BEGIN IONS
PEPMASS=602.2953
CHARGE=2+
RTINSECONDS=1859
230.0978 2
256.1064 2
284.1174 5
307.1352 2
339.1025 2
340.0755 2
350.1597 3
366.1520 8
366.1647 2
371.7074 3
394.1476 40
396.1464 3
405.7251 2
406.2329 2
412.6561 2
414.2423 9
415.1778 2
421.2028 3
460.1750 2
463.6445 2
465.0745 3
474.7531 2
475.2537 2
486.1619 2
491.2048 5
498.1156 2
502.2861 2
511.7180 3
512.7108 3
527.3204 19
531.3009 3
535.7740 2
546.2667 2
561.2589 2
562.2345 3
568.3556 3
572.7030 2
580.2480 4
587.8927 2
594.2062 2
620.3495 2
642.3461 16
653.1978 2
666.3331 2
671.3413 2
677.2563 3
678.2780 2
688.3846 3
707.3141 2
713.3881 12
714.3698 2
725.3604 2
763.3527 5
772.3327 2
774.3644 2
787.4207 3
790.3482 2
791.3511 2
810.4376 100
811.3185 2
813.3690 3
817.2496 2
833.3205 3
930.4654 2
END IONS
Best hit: C[+39.9949]IHPADIPAAR, moderate, 70%
Neutral mass: 1202.576 Da
Fragment assignments:
- 414.24: y4
- 527.32: y5
- 642.35: y6
- 713.39: y7
- 810.44: y8
- 405.73: y8 2+
- 394.15: b3
- 491.20: b4
- 562.23: b5
- 677.26: b6
- 790.35: b7
- 930.47: y9-NH3
- 772.33: b7-H2O
- 366.16: a3
- 791.35: b7 isotope

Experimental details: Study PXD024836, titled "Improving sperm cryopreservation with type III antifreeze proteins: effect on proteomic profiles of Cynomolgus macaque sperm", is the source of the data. Experimental condition: organism: Macaca fascicularis; material: sperm. The digest was prepared with trypsin. The mass spectrometer used for acquisition was timsTOF Pro.